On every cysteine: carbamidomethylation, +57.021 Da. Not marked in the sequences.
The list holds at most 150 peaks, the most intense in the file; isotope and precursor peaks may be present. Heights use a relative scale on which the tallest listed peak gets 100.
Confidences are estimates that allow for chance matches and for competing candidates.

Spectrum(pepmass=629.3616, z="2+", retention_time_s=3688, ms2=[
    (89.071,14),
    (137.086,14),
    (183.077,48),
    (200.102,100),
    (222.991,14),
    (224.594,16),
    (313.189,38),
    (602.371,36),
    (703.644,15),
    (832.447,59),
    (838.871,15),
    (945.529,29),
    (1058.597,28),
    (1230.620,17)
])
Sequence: AQLLTEGIVASR, 0.90
Monoisotopic mass: 1256.7089 Da
Precursor error: -0.2 ppm
Taxon: Streptococcus pneumoniae
Measured neutral mass: 1256.709 Da
Stretches of unproven order: A1-Q2, T5-E6, G7-R12
Identified fragments: 602.371 [y6]; 832.447 [y8]; 945.529 [y9]; 1058.597 [y10]; 200.102 [b2]; 313.189 [b3]; 183.077 [b2-NH3]

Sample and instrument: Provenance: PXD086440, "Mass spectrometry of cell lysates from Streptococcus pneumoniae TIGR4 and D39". Species in the dataset: Streptococcus pneumoniae TIGR4 and Streptococcus pneumoniae D39. Proteins were digested with trypsin. Which instrument? Q Exactive HF.